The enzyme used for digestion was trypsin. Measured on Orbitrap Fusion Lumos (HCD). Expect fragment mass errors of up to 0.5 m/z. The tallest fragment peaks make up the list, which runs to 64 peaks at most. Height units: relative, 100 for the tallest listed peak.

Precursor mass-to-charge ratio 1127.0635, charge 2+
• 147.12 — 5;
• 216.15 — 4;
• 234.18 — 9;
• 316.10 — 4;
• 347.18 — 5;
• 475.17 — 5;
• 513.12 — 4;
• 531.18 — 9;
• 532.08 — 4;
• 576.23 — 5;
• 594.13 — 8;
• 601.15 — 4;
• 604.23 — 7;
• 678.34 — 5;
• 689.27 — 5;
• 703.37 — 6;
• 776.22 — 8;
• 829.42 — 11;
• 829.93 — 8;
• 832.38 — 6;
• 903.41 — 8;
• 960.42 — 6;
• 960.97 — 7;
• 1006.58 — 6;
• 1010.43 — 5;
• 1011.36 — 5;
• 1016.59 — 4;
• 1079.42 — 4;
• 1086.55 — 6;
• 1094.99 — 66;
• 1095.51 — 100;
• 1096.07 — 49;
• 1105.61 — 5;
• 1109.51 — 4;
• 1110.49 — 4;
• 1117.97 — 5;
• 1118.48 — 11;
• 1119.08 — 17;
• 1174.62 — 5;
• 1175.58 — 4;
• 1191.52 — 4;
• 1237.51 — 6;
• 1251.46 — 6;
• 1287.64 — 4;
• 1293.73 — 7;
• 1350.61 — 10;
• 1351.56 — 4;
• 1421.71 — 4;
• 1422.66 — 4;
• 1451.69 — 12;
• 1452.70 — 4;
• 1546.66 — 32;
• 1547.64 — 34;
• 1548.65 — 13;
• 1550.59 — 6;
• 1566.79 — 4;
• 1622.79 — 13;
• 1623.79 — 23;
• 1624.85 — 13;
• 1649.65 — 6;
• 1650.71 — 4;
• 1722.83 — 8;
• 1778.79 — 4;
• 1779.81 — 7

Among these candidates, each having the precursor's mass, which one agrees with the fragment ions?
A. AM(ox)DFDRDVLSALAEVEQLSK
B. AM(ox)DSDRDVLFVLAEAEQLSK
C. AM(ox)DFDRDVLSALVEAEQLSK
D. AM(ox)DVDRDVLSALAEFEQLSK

A. Number of matched b and y ions: 22 for A, 9 for B, 17 for C and 10 for D.

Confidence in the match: fairly high
Interpreted peaks:
* 147.12 = y1
* 216.15 = y2-H2O
* 234.18 = y2
* 316.10 = b3-H2O
* 347.18 = y3
* 475.17 = y4
* 604.23 = y5
* 703.37 = y6
* 829.42 = y15 2+
* 832.38 = y7
* 903.41 = y8
* 960.42 = y17 2+
* 1016.59 = y9
* 1079.42 = b9
* 1117.97 = precursor-H2O 2+
* 1174.62 = y11
* 1175.58 = y11 iso1
* 1237.51 = b11
* 1287.64 = y12
* 1350.61 = b12
* 1351.56 = b12 iso1
* 1421.71 = b13
* 1422.66 = b13 iso1
* 1550.59 = b14
* 1649.65 = b15
* 1650.71 = b15 iso1
* 1778.79 = b16